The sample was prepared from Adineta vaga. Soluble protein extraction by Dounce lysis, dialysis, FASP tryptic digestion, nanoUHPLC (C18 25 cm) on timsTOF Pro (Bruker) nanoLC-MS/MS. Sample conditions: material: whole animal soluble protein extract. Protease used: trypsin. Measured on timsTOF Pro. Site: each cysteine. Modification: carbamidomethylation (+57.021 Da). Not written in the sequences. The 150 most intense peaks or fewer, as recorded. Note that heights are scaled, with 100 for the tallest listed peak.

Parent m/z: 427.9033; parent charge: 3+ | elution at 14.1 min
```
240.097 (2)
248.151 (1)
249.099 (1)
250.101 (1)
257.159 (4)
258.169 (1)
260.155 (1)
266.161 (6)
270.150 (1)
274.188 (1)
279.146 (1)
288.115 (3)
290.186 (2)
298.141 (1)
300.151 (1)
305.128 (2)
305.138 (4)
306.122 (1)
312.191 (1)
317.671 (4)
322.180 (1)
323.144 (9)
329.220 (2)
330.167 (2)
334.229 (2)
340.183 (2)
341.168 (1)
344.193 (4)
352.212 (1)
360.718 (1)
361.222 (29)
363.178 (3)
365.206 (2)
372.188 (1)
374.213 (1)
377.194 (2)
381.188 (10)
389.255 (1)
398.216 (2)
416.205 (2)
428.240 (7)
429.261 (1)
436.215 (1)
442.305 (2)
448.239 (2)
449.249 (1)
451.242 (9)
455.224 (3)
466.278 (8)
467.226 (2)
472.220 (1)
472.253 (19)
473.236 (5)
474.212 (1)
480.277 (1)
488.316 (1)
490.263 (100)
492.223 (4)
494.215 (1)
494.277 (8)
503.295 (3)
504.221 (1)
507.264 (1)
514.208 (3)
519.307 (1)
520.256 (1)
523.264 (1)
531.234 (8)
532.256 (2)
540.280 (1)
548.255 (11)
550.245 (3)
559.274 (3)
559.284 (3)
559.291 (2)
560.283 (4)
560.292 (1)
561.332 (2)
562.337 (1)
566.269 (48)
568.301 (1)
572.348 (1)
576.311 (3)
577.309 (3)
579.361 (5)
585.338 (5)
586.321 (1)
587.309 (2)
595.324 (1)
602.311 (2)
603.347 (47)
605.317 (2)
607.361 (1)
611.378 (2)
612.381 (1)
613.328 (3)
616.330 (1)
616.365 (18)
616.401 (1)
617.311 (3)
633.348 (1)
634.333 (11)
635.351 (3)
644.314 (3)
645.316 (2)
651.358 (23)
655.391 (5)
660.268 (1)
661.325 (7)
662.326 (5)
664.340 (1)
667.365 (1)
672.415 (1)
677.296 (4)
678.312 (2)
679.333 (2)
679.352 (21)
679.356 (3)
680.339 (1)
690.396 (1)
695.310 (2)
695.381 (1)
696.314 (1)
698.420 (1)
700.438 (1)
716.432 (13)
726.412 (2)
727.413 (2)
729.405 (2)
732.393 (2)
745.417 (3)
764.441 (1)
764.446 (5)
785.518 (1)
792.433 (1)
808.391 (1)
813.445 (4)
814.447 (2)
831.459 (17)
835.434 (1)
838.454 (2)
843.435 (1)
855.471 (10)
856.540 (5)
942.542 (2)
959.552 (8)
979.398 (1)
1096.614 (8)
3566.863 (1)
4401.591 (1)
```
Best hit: GQHKDILESVR
Est. probability: 99%
Also possible: nothing close
PTMs: none
Monoisotopic mass: 1280.6837 Da
Mass error: +3.4 ppm
Intensity explained: 61%
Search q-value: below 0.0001
Observed mass: 1280.688 Da
Ion assignments: 490.263 (y4) | 566.269 (b5) | 603.347 (y5) | 361.222 (y3) | 651.358 (a6) | 679.352 (b6) | 472.253 (y4-18) | 831.459 (y7) | 716.432 (y6) | 548.255 (b5-18) | 381.188 (HKD internal) | 323.144 (b3) | 451.242 (b4) | 959.552 (y8) | 494.277 (HKDI internal) | 1096.614 (y9) | 266.161 (HK internal) | 473.236 (y4-17) | 585.338 (y5-18) | 257.159 (y2-17) | 344.193 (y3-17) | 813.445 (y7-18) | 305.138 (b3-18) | 340.183 (b6^2) | 814.447 (y7-18 M+1) | 330.167 (LES internal) | 698.420 (y6-18) | 792.433 (b7) | 274.188 (y2) | 480.277 (y8^2) | 306.122 (b3-17) | 586.321 (y5-17) | 764.441 (a7)